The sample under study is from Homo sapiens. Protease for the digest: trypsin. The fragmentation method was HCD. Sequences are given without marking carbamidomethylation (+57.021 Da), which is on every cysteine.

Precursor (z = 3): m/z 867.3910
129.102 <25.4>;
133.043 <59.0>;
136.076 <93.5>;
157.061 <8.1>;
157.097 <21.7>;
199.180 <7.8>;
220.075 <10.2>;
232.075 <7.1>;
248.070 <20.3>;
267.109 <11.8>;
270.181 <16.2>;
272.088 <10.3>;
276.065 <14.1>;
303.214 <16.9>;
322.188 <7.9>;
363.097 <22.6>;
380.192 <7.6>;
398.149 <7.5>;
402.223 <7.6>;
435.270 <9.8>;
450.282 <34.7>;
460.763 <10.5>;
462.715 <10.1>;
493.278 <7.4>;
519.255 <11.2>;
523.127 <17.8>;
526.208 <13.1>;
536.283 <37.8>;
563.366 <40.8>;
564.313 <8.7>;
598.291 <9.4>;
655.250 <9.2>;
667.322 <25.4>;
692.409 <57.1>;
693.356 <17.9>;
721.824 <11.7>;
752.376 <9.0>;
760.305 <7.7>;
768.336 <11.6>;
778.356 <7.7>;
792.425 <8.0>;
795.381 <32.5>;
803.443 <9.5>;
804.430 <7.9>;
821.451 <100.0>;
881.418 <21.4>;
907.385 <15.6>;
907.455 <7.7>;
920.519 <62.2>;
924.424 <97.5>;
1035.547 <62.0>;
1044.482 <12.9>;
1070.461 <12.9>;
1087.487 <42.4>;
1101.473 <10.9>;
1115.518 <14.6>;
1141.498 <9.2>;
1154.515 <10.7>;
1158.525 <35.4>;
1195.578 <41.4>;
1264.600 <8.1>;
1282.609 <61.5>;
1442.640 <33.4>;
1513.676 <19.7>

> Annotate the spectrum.
303.214 y2+
450.282 y3+
563.366 y4+
692.409 y5+
821.451 y6+
920.519 y7+
460.763 y7++
1035.547 y8+
1195.578 y9+
598.291 y9++
1282.609 y10+
1442.640 y11+
721.824 y11++
1513.676 y12+
1101.473 y17++
157.097 b1+
270.181 b2+
536.283 b4+
667.322 b5+
795.381 b6+
924.424 b7+
462.715 b7++
1087.487 b8+
1158.525 b9+
803.443 y6-H2O+
804.430 y6-NH3+
402.223 y6-H2O++
1264.600 y10-H2O+
778.356 b6-NH3+
1070.461 b8-NH3+
1141.498 b9-NH3+
129.102 a1+
220.075 internal CS-CO
232.075 internal AC
248.070 internal CS
267.109 internal EH
276.065 internal CD
363.097 internal SCD
380.192 internal IEH
398.149 internal EHM
523.127 internal CSCD
526.208 internal EHMQ
133.043 imm. C(cam)
136.076 imm. Y

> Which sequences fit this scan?
[+43.0058]-LIEHMQEYACSCDVEEIFRK, probability 99%

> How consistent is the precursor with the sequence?
From the calculated m/z, 867.3908, an error of +0.2 ppm follows.